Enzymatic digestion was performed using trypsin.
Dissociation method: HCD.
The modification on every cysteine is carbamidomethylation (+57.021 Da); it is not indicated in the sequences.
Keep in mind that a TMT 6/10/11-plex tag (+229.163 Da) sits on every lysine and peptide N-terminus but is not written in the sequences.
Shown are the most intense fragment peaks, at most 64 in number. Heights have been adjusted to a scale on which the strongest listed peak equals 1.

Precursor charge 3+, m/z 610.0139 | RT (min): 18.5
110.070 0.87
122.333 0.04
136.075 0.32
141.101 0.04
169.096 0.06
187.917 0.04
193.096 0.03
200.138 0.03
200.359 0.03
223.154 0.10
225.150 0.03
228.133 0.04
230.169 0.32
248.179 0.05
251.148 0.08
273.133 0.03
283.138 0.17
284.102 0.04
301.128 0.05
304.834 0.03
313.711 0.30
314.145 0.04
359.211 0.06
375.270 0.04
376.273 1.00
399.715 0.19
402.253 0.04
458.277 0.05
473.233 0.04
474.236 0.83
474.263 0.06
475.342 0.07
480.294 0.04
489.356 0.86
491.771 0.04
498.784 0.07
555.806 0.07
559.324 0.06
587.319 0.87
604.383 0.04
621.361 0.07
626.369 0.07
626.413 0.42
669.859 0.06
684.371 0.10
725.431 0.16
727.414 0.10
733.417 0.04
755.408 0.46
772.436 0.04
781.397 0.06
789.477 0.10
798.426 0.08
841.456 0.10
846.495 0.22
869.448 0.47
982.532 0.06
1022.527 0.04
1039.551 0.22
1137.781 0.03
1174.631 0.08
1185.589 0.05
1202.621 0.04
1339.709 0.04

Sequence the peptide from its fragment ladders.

A neutral mass of 1827.020 Da follows from the precursor at m/z 610.0139 with charge 3+.

For the y series, read from the C-terminus and start from water plus a proton (19.018):
y1 376.273: +357.255 = K(+229.16)
y2 489.356: +113.083 = L/I
y3 626.413: +137.057 = H
y4 789.477: +163.064 = Y
y5 846.495: +57.018 = G
Remaining mass between the last y ion and MH+: 981.53 = a gap of unknown composition

b series, read from the N-terminus, beginning at a proton (1.007):
b1 359.211: +358.204 = E with the terminal +229.16
b2 474.236: +115.025 = D
b3 587.319: +113.083 = L/I
b4 684.371: +97.052 = P
b5 755.408: +71.037 = A
b6 869.448: +114.040 = N
b7 982.532: +113.084 = L/I
b8 1039.551: +57.019 = G
b9 1202.621: +163.070 = Y
Last b ion to MH+ minus water: 607.40 = a gap of unknown composition

The peptide matched here is EDLPANLGYHLK; its mass is calculated as 1827.030 Da. The masses do not tell L from I, so that choice is not read from the ladders.

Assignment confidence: 99%
Ion assignments:
110.070 → imm(H)
136.075 → imm(Y)
141.101 → internal PA-CO
169.096 → internal PA
200.138 → internal NL-CO
223.154 → internal HL-CO
228.133 → internal NL
230.169 → tag ion
251.148 → internal HL
273.133 → internal YH-CO
283.138 → internal PAN
301.128 → internal YH
313.711 → y3++
359.211 → b1
376.273 → y1
474.236 → b2
480.294 → y6++
489.356 → y2
559.324 → a3
587.319 → b3
621.361 → y9++
626.413 → y3
684.371 → b4
727.414 → a5
755.408 → b5
789.477 → y4
841.456 → a6
846.495 → y5
869.448 → b6
982.532 → b7
1022.527 → b8-NH3
1039.551 → b8
1185.589 → b9-NH3
1202.621 → b9